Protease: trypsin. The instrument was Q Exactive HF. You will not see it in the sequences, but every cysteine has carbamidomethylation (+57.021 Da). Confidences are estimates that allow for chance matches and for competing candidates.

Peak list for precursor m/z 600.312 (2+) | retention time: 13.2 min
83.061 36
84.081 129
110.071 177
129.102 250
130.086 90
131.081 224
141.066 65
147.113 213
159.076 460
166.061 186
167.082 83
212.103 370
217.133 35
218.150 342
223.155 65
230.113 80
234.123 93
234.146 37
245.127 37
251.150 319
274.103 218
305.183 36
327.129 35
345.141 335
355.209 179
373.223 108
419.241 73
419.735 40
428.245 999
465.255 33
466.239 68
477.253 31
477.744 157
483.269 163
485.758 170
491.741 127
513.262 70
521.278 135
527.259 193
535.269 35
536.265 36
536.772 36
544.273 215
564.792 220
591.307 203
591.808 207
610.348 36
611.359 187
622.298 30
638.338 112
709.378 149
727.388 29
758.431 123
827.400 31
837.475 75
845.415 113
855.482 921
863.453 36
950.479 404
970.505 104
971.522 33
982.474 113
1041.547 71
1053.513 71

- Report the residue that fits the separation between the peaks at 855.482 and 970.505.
  Measured gap 115.023 versus residue mass 115.027: a match to aspartate (D).

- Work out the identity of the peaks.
  147.113 → y1 +K
218.150 → y2 +A
355.209 → y3 +H
483.269 → y4 +Q
611.359 → y5 +K
758.431 → y6 +F
855.482 → y7 +P
428.245 → y7(2+)
970.505 → y8 +D
485.758 → y8(2+)
1041.547 → y9 +A
521.278 → y9(2+)
564.792 → y10(2+) +S
159.076 → b2 +AS
230.113 → b3 +A
345.141 → b4 +D
845.415 → b8
982.474 → b9 +H
491.741 → b9(2+)
1053.513 → b10 +A
527.259 → b10(2+)
129.102 → y1-H2O
130.086 → y1-NH3
465.255 → y4-H2O
466.239 → y4-NH3
419.735 → y7-NH3(2+)
141.066 → b2-H2O
212.103 → b3-H2O
327.129 → b4-H2O
827.400 → b8-H2O
131.081 → a2
591.307 → p-H2O(2+)
217.133 → int. PF-CO
245.127 → int. PF
274.103 → int. SAD
373.223 → int. PFK
638.338 → int. PFKQH
709.378 → int. PFKQHA
84.081 → imm(K-NH3)
110.071 → imm(H)
591.808 → p-H2O(2+)+i

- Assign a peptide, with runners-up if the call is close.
  #1 ASADPFKQHAK	0.99

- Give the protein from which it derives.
  Apolipophorins (100120378, A0A7M7G5E8), residues 580 to 590.